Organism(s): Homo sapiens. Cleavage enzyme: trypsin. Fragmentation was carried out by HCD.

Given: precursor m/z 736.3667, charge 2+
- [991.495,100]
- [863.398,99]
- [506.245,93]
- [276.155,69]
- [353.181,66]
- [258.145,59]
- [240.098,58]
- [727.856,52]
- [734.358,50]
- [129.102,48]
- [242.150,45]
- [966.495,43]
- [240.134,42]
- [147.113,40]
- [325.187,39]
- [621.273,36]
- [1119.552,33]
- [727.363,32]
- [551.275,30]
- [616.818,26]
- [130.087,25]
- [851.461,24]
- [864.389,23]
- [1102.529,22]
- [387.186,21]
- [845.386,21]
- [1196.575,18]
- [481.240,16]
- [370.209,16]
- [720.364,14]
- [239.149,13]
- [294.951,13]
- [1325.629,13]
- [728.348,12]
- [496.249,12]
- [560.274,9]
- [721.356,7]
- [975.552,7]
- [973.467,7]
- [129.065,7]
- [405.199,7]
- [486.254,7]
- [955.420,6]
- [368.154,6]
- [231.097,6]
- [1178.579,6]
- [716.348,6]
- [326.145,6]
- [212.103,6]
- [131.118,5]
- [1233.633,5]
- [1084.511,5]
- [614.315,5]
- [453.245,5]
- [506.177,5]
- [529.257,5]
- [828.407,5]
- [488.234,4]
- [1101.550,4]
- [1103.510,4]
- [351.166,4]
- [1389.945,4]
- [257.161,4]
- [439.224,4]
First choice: (-17.03)-QQIQKELDTEEK
Probability correct: 0.99
PTMs: cyclisation to pyroglutamate on the N-terminus
Monoisotopic mass: 1470.7202 Da
Mass error: -0.9 ppm
Bonds covered: 10 of 11
Taxon: Homo sapiens
Explained peaks:
- [991.495,100] <y8>
- [863.398,99] <y7>
- [506.245,93] <y4>
- [276.155,69] <y2>
- [353.181,66] <b3>
- [258.145,59] <y2-H2O>
- [240.098,58] <b2>
- [727.856,52] <prec-NH3 2+>
- [734.358,50] <y6>
- [129.102,48] <y1-H2O>
- [242.150,45] <int. QI>
- [966.495,43] <b8>
- [240.134,42] <?>
- [147.113,40] <y1>
- [325.187,39] <a3>
- [621.273,36] <y5>
- [1119.552,33] <y9>
- [727.363,32] <prec-H2O 2+>
- [551.275,30] <y9-H2O 2+>
- [616.818,26] <y10 2+>
- [130.087,25] <y1-NH3>
- [851.461,24] <b7>
- [864.389,23] <?>
- [1102.529,22] <y9-NH3>
- [387.186,21] <y3-H2O>
- [845.386,21] <y7-H2O>
- [1196.575,18] <b10>
- [481.240,16] <b4>
- [370.209,16] <int. QIQ>
- [720.364,14] <b6-H2O>
- [239.149,13] <?>
- [294.951,13] <?>
- [1325.629,13] <b11>
- [728.348,12] <?>
- [496.249,12] <y8 2+>
- [560.274,9] <y9 2+>
- [721.356,7] <b6-NH3>
- [975.552,7] <?>
- [973.467,7] <?>
- [129.065,7] <?>
- [405.199,7] <y3>
- [486.254,7] <int. KELD>
- [955.420,6] <?>
- [368.154,6] <?>
- [231.097,6] <int. TE>
- [1178.579,6] <b10-H2O>
- [716.348,6] <y6-H2O>
- [326.145,6] <?>
- [212.103,6] <a2>
- [131.118,5] <?>
- [1233.633,5] <?>
- [1084.511,5] <?>
- [614.315,5] <?>
- [453.245,5] <a4>
- [506.177,5] <?>
- [529.257,5] <?>
- [828.407,5] <?>
- [488.234,4] <y4-H2O>
- [1101.550,4] <y9-H2O>
- [1103.510,4] <?>
- [351.166,4] <?>
- [1389.945,4] <?>
- [257.161,4] <int. QK>
- [439.224,4] <?>